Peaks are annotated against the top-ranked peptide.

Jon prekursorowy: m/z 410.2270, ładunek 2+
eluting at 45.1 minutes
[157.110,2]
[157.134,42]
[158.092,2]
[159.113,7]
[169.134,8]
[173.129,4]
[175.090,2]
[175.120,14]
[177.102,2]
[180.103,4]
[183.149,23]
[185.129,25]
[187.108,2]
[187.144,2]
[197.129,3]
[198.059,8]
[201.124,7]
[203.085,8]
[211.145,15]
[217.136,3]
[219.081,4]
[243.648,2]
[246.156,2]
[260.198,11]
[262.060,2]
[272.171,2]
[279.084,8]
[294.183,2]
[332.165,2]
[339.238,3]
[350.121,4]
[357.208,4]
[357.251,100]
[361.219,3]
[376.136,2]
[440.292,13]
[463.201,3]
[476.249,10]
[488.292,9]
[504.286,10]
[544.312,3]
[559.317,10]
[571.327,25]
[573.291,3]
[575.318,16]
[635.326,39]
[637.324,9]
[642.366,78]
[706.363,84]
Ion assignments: y2 +IK 260.20; y3 +P 357.25; y4 +M 488.29; y5 +M(ox) 635.33; y6 +A 706.36; b2 +IA 185.13; b3 +M(ox) 332.17; b4 +M 463.20; y3-H2O 339.24; y5-CH4SO 571.33; y6-CH4SO 642.37; a2 157.13; int(PI-CO) 183.15; int(PI) 211.15; int(AM(ox)) 219.08; int(M(ox)M) 279.08; int(AM(ox)M) 350.12; int(M(ox)MP) 376.14
Sequences that fit:
#1 IAM(ox)MPIK (favoured)
#2 IAMM(ox)PIK (outside chance)
The fragments leave the site open.

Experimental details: Experimental condition: organism: Thalassiosira pseudonana; strain: CCMP1335; material: whole cells; treatment: cobalt added (no zinc); time: log phase; medium: EDTA-buffered trace metal seawater medium. Digestion of the proteins employed trypsin. Acquisition instrument: Q Exactive.